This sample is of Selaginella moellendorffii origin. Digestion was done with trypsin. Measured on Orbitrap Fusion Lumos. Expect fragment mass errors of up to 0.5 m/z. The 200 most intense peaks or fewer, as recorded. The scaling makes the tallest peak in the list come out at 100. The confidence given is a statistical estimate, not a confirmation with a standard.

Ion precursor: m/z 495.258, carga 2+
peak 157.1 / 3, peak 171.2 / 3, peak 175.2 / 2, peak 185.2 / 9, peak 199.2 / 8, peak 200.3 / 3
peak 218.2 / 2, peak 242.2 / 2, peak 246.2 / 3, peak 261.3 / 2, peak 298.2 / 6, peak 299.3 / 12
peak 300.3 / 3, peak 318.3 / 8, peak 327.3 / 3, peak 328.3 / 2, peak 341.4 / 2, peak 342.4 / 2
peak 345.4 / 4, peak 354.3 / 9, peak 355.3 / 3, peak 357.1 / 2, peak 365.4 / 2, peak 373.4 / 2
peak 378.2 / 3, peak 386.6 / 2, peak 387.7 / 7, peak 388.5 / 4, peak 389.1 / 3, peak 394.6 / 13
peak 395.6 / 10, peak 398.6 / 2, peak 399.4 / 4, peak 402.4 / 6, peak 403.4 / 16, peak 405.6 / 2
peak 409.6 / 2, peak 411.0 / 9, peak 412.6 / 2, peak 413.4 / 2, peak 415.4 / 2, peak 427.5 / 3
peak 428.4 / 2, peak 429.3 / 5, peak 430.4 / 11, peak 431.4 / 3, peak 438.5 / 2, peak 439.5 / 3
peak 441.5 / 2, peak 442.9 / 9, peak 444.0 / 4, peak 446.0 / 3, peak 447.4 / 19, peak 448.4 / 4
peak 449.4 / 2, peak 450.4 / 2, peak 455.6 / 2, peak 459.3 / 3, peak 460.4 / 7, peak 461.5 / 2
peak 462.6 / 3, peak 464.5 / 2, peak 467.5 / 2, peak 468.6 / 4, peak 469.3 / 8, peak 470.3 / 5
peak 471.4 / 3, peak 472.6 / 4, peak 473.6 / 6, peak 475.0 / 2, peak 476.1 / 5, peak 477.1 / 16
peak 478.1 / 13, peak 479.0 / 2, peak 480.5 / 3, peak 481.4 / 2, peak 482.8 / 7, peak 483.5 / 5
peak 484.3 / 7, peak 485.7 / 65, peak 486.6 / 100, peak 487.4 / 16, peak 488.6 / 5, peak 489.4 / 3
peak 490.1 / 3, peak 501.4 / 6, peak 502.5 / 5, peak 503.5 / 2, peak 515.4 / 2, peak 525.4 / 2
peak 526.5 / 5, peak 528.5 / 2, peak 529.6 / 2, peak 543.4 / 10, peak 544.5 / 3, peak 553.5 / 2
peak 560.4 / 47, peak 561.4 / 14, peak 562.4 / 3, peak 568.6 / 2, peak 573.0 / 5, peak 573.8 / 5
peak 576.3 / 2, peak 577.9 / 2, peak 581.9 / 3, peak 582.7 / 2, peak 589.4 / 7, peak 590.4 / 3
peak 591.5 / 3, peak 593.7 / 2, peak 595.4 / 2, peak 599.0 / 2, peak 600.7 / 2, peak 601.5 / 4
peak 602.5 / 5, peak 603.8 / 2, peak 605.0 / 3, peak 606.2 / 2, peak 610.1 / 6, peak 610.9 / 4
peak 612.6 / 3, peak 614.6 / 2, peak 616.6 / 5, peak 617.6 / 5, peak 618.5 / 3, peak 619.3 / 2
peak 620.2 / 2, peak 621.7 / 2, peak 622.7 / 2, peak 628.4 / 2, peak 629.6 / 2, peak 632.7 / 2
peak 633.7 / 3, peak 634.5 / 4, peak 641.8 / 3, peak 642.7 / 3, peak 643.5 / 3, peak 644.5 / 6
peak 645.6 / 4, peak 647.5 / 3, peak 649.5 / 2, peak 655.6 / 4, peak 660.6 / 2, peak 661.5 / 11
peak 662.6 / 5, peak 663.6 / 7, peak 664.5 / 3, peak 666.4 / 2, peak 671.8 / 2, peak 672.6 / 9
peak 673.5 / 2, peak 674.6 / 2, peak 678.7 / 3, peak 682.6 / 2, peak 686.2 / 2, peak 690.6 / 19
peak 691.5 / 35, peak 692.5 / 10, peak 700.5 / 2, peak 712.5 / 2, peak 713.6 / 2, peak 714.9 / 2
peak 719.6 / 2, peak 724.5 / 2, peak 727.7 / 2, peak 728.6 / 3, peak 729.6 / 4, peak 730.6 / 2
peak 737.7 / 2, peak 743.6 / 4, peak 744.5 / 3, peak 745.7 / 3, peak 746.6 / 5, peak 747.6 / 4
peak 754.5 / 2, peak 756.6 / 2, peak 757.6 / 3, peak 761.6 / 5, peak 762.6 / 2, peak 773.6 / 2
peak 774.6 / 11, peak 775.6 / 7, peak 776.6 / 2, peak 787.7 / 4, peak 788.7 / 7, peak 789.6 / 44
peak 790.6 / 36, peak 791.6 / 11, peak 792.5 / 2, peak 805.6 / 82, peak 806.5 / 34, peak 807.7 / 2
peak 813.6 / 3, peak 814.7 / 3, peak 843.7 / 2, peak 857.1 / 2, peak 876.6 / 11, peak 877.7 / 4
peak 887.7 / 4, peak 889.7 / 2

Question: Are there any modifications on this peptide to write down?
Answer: Modifications to report: none.

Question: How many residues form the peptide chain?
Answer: Its length is 10 residues.

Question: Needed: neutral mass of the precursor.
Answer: The m/z less the proton mass (1.00728), all multiplied by 2, is 988.501 Da.

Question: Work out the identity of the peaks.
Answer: 318.3 = y4, 447.4 = y5, 560.4 = y6, 691.5 = y7, 805.6 = y8, 403.4 = y8^2, 876.6 = y9, 185.2 = b2, 299.3 = b3, 430.4 = b4, 543.4 = b5, 672.6 = b6, 402.4 = a4, 486.6 = precursor-H2O^2, 431.4 = b4 13C, 448.4 = y5 13C, 544.5 = b5 13C, 561.4 = y6 13C, 692.5 = y7 13C, 806.5 = y8 13C, 877.7 = y9 13C

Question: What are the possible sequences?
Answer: LANMLEGGGK [99%]